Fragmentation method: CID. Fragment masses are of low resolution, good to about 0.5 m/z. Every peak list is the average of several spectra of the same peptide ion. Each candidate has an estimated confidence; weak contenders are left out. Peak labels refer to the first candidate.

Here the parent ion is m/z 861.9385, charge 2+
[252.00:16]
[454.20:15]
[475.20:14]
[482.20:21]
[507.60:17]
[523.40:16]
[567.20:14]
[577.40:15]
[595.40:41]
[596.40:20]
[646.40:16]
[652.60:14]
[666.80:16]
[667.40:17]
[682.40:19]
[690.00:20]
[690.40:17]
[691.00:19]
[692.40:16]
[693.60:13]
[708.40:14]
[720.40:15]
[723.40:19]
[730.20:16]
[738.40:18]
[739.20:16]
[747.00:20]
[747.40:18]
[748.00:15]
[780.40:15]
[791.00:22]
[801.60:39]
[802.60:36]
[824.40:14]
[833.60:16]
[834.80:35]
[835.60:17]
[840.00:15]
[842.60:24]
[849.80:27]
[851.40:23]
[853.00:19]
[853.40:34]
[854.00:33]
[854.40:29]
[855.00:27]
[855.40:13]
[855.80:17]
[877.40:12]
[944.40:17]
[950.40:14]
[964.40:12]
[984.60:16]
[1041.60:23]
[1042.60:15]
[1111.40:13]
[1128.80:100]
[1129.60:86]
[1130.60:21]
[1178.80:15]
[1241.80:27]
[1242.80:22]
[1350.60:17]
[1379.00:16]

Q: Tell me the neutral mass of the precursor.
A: From (m/z − 1.00728) × 2 we get 1721.862 Da.

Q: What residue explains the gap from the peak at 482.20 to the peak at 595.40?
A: Observed difference: 113.20. Matching residue: leucine or isoleucine (L/I). Residue mass: 113.08.

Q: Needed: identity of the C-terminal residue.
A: Lysine, i.e. K.

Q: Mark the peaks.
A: {"a4": 454.20, "b4": 482.20, "b5-H2O": 577.40, "b5": 595.40, "b5+i": 596.40, "b6": 682.40, "y12^2": 690.00, "y6": 692.40, "y13^2": 747.00, "b8-NH3": 851.40, "p-H2O^2": 853.40, "y8": 984.60, "y9": 1041.60, "y9+i": 1042.60, "y10": 1128.80, "y11": 1241.80, "y11+i": 1242.80, "b12": 1350.60}

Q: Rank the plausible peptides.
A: TENHISGEYFATIIK, 99%

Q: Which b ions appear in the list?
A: b4, b5, b6 and b12.

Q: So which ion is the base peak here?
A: m/z 1128.80, ion y10, the last 10 residues (SGEYFATIIK), charge 1+.